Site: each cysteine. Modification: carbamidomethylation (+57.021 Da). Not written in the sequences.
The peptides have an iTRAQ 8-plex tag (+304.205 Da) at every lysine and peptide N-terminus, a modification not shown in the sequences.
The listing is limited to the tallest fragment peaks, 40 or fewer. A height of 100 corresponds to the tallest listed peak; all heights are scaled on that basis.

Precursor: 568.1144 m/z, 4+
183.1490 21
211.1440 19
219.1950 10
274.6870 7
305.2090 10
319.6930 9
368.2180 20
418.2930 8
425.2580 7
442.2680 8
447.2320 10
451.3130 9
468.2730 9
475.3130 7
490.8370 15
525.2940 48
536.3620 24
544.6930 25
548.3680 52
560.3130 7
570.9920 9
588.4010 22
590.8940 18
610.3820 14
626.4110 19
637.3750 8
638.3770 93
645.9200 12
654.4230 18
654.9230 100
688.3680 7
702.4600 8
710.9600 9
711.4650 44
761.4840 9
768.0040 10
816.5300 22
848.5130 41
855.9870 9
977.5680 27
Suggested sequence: YGIPLLGATVKPK - 99%
Mods: only the fixed ones
Cleavages seen: 11 of 12
Protein: Ribulose bisphosphate carboxylase large chain (rbcL, Q9TK52)
Protein positions: 169-181
Peak labels:
IP-CO internal: 183.1490
IP internal: 211.1440
y2++: 274.6870
whole tag: 305.2090
y1+: 451.3130
b1+: 468.2730
y3++: 490.8370
b2+: 525.2940
y10+++: 544.6930
y2+: 548.3680
y5++: 590.8940
a3+: 610.3820
y6++: 626.4110
b3+: 638.3770
y7-H2O++: 645.9200
y7++: 654.9230
y8-H2O++: 702.4600
y8++: 711.4650
y9++: 768.0040
y10++: 816.5300
b5+: 848.5130

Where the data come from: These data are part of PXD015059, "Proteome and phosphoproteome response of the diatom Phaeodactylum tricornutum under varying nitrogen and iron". Origin (species): Phaeodactylum tricornutum. Experimental condition: material: cells. Protein cleavage by trypsin. The measurements were made on LTQ Orbitrap Velos.